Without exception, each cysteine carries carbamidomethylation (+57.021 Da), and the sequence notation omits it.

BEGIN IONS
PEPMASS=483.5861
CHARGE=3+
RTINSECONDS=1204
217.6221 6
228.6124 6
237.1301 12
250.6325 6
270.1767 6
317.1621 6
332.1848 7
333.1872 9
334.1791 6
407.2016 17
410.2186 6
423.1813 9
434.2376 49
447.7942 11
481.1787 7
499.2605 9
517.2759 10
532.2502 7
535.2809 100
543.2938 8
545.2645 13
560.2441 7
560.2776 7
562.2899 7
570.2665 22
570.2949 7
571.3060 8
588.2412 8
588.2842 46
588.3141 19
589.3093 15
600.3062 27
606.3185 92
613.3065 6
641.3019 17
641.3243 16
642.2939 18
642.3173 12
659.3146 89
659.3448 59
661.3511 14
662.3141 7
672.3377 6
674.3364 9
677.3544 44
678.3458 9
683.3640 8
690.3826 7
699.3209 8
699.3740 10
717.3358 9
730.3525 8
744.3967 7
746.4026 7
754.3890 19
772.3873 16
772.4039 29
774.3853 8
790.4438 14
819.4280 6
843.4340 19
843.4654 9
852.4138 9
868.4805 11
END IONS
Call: VHTSYALAATTTGR
Reliability: confident, 98%
PTMs: none; Calculated mass: 1447.7419 Da; Precursor error: -3.8 ppm; Share of listed intensity explained: 66%; Organism: Caulobacter vibrioides; Order not shown by the fragments: V1-H2, T3-Y5, T12-R14
Matched peaks:
- y4(2+), 217.62
- b2, 237.13
- y3, 333.19
- b4-18, 407.20
- y4, 434.24
- b10-18(2+), 499.26
- y5-18, 517.28
- y5, 535.28
- b5-18, 570.27
- b5, 588.28
- y6-18, 588.31
- b12-18(2+), 600.31
- y6, 606.32
- b6-18, 641.30
- b6, 659.31
- y7-18, 659.34
- y7, 677.35
- b7-18, 754.39
- b7, 772.40
- y8, 790.44
- b8, 843.43
- y9-18, 843.47

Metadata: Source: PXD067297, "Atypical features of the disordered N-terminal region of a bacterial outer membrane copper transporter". Source organism: Caulobacter vibrioides NA1000. Recorded for this sample: strain: NA1000; medium: PYE. The protein sample was treated with trypsin for digestion. These spectra were measured on timsTOF Pro.